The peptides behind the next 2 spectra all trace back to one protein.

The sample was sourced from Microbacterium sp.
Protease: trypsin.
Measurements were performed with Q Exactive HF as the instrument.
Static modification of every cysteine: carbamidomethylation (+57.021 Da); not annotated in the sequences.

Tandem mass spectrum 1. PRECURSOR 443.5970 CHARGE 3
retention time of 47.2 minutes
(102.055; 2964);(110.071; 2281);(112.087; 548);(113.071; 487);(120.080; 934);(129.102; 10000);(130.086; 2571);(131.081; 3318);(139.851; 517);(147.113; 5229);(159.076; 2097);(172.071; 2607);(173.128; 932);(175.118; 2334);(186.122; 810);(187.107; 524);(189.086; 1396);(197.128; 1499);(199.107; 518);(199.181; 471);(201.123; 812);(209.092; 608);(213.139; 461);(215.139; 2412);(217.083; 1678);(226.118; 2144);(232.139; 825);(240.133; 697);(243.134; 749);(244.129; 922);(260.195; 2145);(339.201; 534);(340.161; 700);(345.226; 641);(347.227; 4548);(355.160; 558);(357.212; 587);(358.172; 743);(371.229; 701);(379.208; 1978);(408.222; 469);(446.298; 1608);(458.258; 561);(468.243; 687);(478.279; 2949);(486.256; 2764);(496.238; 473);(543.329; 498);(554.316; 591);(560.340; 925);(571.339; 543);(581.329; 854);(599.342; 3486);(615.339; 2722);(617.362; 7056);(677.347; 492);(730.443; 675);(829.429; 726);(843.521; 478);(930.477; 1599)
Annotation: 102.055 (immonium E); 129.102 (y1-H2O); 130.086 (y1-NH3); 147.113 (y1); 172.071 (GN internal); 187.107 (VS internal); 201.123 (a2); 215.139 (y4-NH3²⁺); 243.134 (EL internal); 244.129 (DK internal); 260.195 (y2); 339.201 (b3-H2O); 347.227 (y3); 357.212 (b3); 358.172 (GNVS internal); 371.229 (KEL internal); 446.298 (y4); 458.258 (a4); 468.243 (b4-H2O); 478.279 (y9-NH3²⁺); 486.256 (b4); 560.340 (y5); 581.329 (b5-H2O); 599.342 (b5); 617.362 (y6); 730.443 (y7); 843.521 (y8)
Match: LDKELIGNVSLK
ID confidence: 99%
Probable co-eluting peptide: ASEITDVHVFGR, charge 3, m/z 444.23; its peaks: 159.076 (b2); 175.118 (y1); 232.139 (y2); 379.208 (y3); 615.339 (y5); 829.429 (y7); 930.477 (y8)

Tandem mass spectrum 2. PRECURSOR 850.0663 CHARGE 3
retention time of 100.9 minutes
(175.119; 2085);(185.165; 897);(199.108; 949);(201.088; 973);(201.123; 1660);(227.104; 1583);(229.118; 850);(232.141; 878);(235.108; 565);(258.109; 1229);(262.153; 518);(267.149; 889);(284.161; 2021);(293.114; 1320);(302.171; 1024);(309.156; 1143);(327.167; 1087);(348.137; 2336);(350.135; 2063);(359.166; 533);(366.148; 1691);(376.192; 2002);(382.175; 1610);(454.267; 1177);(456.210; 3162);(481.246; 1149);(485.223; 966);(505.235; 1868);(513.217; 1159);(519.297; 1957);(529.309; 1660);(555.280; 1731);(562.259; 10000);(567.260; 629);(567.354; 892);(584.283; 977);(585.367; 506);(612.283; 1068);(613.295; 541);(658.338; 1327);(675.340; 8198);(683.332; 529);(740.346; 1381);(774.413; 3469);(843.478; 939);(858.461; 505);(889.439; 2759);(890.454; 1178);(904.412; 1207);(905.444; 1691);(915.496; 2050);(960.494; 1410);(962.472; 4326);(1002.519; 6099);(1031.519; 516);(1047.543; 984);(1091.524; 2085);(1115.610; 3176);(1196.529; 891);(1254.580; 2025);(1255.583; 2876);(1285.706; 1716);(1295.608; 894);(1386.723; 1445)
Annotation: 175.119 (y1); 199.108 (PT internal); 201.123 (EV-CO internal); 229.118 (EV internal); 235.108 (SF internal); 258.109 (QE internal); 262.153 (y2); 293.114 (YE internal); 309.156 (QPT-H2O internal); 327.167 (QPT internal); 348.137 (b3-H2O); 350.135 (YEG internal); 359.166 (y3-NH3); 366.148 (b3); 376.192 (y3); 382.175 (SFF internal); 456.210 (PTQE internal); 481.246 (SFFV internal); 485.223 (a4); 505.235 (y4); 513.217 (b4); 555.280 (PTQEV internal); 562.259 (y5); 612.283 (b5); 675.340 (y6); 740.346 (b6); 774.413 (y7); 905.444 (y8); 962.472 (y9); 1091.524 (y10); 1254.580 (y11); 1255.583 (y11 M+1)
Match: MSFFVQPTQEVYEGMVIGENSR
ID confidence: 99%

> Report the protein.
Translational GTPase TypA (typA, A0ACD4B2Q7, Microbacterium maritypicum).

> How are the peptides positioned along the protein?
LDKELIGNVSLK (362-373), MSFFVQPTQEVYEGMVIGENSR (534-555).

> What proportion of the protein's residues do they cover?
The sequence coverage is 34 of 637 residues, equal to 5%.